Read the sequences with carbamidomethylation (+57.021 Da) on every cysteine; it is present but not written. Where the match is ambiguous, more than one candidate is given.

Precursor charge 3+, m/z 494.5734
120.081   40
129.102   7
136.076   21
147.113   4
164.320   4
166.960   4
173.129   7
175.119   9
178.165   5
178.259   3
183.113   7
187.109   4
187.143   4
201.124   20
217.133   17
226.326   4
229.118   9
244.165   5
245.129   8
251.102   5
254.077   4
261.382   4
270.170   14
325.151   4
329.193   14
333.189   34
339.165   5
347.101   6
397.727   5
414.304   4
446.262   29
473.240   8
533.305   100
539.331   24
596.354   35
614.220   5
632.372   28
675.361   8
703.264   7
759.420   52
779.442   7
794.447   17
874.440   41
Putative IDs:
1. EVQCDAFVSIASR 0.99
Modified residues: only the fixed ones; Chemical formula: C62H100N18O22S; Error: +0.2 ppm; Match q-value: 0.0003; From protein: UDP-glucose:glycoprotein glucosyltransferase (LOC113492729, A0A7E5VCZ8); Protein positions: 136-148; Protein's organism: Trichoplusia ni; Neutral mass: 1480.698 Da
Assignments: 175.119 y1, 333.189 y3, 533.305 y5, 632.372 y6, 779.442 y7, 229.118 b2, 703.264 b6, 339.165 b3-H2O, 614.220 b5-H2O, 201.124 a2, 187.109 int(VS), 347.101 int(CDA), 120.081 immonium F

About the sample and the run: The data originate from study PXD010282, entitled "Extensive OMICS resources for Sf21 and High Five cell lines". Species listed for the study: Spodoptera frugiperda and Trichoplusia ni. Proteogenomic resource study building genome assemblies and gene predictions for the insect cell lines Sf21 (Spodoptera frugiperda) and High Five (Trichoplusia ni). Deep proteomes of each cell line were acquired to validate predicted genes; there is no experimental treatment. Recorded for this sample: strain: High Five; material: cells; extract: tryptic peptides, high pH reversed-phase prefractionated; method: MaxQuant Andromeda peak list, HCD FTMS. Digestion enzyme: trypsin. Note that fragments of known charge are reported as if singly charged.